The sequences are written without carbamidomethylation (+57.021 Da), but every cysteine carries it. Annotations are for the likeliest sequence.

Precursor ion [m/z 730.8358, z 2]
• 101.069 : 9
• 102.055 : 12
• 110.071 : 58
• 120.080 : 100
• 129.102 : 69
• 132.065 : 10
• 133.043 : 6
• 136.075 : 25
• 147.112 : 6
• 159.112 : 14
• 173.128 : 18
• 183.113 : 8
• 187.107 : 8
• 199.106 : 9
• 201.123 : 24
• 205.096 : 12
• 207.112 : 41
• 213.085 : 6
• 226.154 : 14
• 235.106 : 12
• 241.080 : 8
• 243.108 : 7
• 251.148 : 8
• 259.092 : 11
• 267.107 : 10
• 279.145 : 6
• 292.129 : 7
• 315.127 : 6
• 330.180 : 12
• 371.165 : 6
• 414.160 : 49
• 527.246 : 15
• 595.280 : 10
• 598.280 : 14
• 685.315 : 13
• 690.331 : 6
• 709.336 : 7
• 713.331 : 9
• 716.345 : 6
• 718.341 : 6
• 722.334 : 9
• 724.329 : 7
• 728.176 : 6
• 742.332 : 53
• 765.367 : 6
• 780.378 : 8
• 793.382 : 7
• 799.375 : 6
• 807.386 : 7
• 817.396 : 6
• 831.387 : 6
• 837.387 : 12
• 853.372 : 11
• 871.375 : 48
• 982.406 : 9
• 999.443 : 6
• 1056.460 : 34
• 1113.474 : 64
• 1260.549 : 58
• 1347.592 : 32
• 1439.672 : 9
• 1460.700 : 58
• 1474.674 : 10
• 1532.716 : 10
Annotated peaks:
mz,ion
414.160,y3 +HEE
527.246,y4 +L
598.280,y5 +A
685.315,y6 +S
742.332,y7 +G
871.375,y8 +E
999.443,y9 +Q
1056.460,y10 +G
1113.474,y11 +G
1260.549,y12 +F
1347.592,y13 +S
201.123,b2 +IS
259.092,y2-H2O
724.329,y7-H2O
853.372,y8-H2O
982.406,y9-NH3
183.113,b2-H2O
330.180,b3-H2O
173.128,a2
205.096,internal-FG
207.112,internal-SF-CO
235.106,internal-SF
243.108,internal-GGQ
251.148,internal-LH
267.107,internal-HE
292.129,internal-SFG
315.127,internal-GQE
101.069,imm(Q)
102.055,imm(E)
110.071,imm(H)
120.080,imm(F)
Candidate sequences:
1. ISFGGQEGSALHEE (99%)
PTMs: none
Molecular formula: C62H93N17O24
Monoisotopic mass: 1459.6579 Da
Precursor mass error: -0.6 ppm
Backbone bonds with an ion: 11 of 13
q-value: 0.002

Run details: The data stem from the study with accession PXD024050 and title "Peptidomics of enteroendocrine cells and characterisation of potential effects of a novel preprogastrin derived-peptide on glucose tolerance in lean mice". The biological source of the sample is Mus musculus. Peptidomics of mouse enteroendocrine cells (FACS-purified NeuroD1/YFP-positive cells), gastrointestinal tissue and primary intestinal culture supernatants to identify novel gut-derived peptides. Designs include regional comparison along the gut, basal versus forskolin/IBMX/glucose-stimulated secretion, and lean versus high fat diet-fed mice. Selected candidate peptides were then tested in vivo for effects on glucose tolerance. These peptides were analyzed without prior protease digestion. MS/MS acquired on Q Exactive.